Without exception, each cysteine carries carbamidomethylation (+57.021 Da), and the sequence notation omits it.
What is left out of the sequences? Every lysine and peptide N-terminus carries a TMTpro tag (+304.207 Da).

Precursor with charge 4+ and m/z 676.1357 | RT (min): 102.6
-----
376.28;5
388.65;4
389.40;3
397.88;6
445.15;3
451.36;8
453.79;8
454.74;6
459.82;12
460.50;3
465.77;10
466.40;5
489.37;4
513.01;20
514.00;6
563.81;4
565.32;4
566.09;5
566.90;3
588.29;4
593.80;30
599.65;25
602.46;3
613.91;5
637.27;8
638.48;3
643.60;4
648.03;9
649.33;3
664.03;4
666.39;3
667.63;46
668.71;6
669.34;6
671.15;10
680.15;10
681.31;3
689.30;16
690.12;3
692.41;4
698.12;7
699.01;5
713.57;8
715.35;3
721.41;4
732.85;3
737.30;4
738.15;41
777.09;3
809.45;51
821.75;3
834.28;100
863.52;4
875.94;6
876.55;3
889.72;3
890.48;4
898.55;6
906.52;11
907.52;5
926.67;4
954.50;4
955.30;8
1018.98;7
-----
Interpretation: VYLPEPPFPHAELIQTNK
ID confidence: confident
Alternatives: -
Modified residues: only the fixed ones | Precursor mass error: +0.0 ppm | Explained intensity: 9% | Cleavages seen: 4 of 17 | From protein: Integrator complex subunit 9 (INTS9, Q9NV88) | Protein positions: 355-372 | Species: Homo sapiens | Order not shown by the fragments: V1-E5, P6-Q15
Peak labels: a1 = 376.28 | y1 = 451.36 | y2 = 565.32 | y13^3 = 599.65 | y3 = 666.39 | b5 = 906.52

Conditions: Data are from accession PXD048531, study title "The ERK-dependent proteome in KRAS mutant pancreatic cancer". Organism(s): Homo sapiens. Recorded for this sample: material: cultured cells; health: pancreatic ductal adenocarcinoma (KRAS mutant); extract: total peptides (global proteome); multiplexed conditions: SCH772984 1 uM vs vehicle (DMSO), 1 h and 24 h; fraction: 16. Digestion: trypsin. Instrument: Orbitrap Fusion Lumos (fragmentation by CID). Fragments were measured at unit resolution, so match them within 0.5 m/z.